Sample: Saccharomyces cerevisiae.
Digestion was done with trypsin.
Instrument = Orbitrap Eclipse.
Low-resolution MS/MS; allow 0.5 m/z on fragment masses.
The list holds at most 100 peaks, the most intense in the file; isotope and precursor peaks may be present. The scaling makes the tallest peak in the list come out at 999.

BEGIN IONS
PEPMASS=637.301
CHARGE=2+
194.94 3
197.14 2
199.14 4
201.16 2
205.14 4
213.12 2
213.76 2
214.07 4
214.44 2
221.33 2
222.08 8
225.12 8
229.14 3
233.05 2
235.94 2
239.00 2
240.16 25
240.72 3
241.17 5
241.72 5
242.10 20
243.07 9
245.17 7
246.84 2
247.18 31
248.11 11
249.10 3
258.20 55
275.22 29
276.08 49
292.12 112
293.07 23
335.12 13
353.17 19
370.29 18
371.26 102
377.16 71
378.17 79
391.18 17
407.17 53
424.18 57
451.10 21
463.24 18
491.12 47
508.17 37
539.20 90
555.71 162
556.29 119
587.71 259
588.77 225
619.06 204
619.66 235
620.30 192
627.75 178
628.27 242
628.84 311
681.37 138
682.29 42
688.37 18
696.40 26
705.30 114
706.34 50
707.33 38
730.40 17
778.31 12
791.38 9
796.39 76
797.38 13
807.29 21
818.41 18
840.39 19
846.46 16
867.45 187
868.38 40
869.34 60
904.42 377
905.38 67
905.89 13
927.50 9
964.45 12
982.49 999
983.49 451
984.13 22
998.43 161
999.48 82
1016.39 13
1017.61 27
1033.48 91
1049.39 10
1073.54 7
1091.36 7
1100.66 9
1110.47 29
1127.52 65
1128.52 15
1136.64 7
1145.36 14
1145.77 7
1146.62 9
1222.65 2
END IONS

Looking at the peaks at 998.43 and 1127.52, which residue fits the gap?
With a residue mass of 129.04, glutamate (E) matches the gap of 129.09.

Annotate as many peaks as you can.
y2 +EK: 276.08
y5 +IYE: 681.37
y6 +D: 796.39
y7 +A: 867.45
y8 +D: 982.49
b2 +YK: 292.12
b3 +D: 407.17
b6 +ADI: 706.34
b7 +Y: 869.34
b8 +E: 998.43
b9 +E: 1127.52
y2-H2O: 258.20
b2-NH3: 275.22
precursor-H2O 2+: 628.27
y5 iso1: 682.29
y6 iso1: 797.38
y7 iso1: 868.38
y8 iso1: 983.49
b8 iso1: 999.48
b9 iso1: 1128.52

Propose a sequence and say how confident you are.
YKDADIYEEK (confidence 99%)

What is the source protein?
General transcription and DNA repair factor IIH subunit TFB1 (TFB1, P32776), residues 111 to 120.